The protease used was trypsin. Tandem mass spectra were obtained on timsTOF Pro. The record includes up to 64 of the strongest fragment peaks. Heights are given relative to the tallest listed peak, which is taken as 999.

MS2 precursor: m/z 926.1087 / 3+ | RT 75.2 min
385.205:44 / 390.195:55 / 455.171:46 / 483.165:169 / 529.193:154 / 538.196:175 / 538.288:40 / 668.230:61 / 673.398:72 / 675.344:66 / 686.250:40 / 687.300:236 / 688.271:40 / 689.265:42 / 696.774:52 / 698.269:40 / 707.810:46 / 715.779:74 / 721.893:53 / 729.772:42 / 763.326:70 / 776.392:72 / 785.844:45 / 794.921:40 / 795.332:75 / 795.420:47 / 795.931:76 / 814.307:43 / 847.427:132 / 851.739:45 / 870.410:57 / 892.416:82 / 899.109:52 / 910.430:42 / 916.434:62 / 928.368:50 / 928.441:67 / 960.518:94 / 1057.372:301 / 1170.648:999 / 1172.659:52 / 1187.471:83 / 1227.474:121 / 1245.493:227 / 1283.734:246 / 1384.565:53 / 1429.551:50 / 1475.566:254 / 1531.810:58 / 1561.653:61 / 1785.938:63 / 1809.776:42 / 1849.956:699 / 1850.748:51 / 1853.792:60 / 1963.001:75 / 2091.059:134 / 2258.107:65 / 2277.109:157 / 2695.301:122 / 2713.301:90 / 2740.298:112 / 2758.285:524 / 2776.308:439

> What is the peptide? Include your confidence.
1. QPGGC[Carbamidomethyl]GEQNM[Oxidation]IGM[Oxidation]TLPLIATHYLDK | 0.99

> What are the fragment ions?
483.165 = b5-NH3, 538.288 = y4, 675.344 = y5, 686.250 = b7, 776.392 = y6, 794.921 = y14++, 795.420 = y14++ isotope, 814.307 = b8, 847.427 = y7, 928.368 = b9, 960.518 = y8, 1057.372 = b10-H2O, 1170.648 = y10, 1227.474 = b12-H2O, 1245.493 = b12, 1283.734 = y11, 1475.566 = b14-H2O, 1531.810 = y13, 1963.001 = y17, 2091.059 = y18, 2277.109 = y20, 2776.308 = precursor

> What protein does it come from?
Complement C3 isoform X1 (LOC106564830, A0A1S3L7F1, Salmo salar), residues 996 to 1020.